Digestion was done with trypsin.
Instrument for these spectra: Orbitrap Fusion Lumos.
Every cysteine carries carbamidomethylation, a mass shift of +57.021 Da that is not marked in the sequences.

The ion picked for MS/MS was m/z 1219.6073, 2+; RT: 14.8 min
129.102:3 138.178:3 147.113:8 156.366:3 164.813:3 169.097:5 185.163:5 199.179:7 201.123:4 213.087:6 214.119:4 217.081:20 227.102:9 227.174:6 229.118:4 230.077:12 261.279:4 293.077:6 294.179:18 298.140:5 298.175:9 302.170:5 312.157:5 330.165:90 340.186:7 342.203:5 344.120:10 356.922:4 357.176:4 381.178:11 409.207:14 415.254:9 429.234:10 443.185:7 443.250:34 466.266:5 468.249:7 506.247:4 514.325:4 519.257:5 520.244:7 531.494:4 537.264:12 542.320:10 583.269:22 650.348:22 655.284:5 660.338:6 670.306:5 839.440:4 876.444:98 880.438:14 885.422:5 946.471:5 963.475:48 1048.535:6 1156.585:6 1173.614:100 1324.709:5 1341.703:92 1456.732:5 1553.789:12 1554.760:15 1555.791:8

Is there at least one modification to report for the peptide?
No, none to report.

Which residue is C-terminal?
That is lysine (K).

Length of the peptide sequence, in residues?
Its length is 22 residues.

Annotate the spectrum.
| m/z | ion |
|---|---|
| 129.102 | y1-H2O |
| 147.113 | y1 |
| 169.097 | int. PA |
| 199.179 | int. LL-CO |
| 201.123 | int. LS |
| 213.087 | int. PD |
| 214.119 | int. VN |
| 217.081 | b2 |
| 227.102 | int. PE |
| 227.174 | int. LL |
| 229.118 | int. DL |
| 230.077 | int. ND |
| 294.179 | y2 |
| 298.175 | int. PLS |
| 302.170 | a3 |
| 312.157 | b3-H2O |
| 330.165 | b3 |
| 340.186 | int. PEL |
| 342.203 | int. DLL |
| 344.120 | int. NDN |
| 357.176 | int. LQD |
| 381.178 | int. PDPA |
| 409.207 | y3 |
| 415.254 | a4 |
| 443.185 | int. VNDN |
| 443.250 | b4 |
| 466.266 | int. PAPLS |
| 514.325 | a5 |
| 519.257 | y4-H2O |
| 520.244 | y4-NH3 |
| 537.264 | y4 |
| 542.320 | b5 |
| 583.269 | int. PELQD |
| 650.348 | y5 |
| 876.444 | y7 |
| 885.422 | b8 |
| 963.475 | y8 |
| 1156.585 | y10-NH3 |
| 1173.614 | y10 |
| 1341.703 | y12 |
| 1456.732 | y13 |
| 1553.789 | y14 |

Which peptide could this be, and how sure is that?
TDLLVNDNPDPAPLSPELQDFK [almost certain, 99%]

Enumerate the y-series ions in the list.
y1, y2, y3, y4, y5, y7, y8, y10, y12, y13 and y14.

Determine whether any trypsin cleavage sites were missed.
Zero.

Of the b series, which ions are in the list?
b2, b3, b4, b5 and b8.

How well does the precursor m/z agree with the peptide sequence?
The calculated m/z equals 1219.6079; accordingly, the error equals -0.5 ppm.